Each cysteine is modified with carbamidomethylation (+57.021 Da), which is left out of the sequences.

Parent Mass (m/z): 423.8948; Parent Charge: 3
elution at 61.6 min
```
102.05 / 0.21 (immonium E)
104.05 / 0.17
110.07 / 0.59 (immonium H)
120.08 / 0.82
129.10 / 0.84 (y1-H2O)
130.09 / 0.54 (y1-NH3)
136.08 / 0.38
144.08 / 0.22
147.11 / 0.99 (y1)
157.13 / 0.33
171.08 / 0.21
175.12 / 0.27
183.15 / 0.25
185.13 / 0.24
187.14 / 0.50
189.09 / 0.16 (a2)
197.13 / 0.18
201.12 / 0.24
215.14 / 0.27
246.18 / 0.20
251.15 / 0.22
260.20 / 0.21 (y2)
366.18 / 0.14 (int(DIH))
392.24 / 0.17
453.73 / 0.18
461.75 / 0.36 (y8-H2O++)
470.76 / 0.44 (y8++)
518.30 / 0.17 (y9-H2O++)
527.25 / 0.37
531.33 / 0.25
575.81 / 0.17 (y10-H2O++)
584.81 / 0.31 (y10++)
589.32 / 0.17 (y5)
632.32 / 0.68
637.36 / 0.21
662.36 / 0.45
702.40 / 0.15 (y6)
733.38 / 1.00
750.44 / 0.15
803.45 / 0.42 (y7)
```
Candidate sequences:
1. TDIHTLEEAIK (confidence 99%)
Elemental formula: C55H92N14O20
Calculated monoisotopic mass: 1268.6612 Da
Precursor error: +1.1 ppm
Explained intensity: 43%
Backbone bonds with an ion: 7 of 10
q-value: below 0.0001

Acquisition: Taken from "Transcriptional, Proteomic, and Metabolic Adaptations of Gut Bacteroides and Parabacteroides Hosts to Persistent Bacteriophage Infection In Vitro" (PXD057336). Digestion of the proteins employed trypsin. Recorded with HCD fragmentation (instrument: Orbitrap Exploris 480).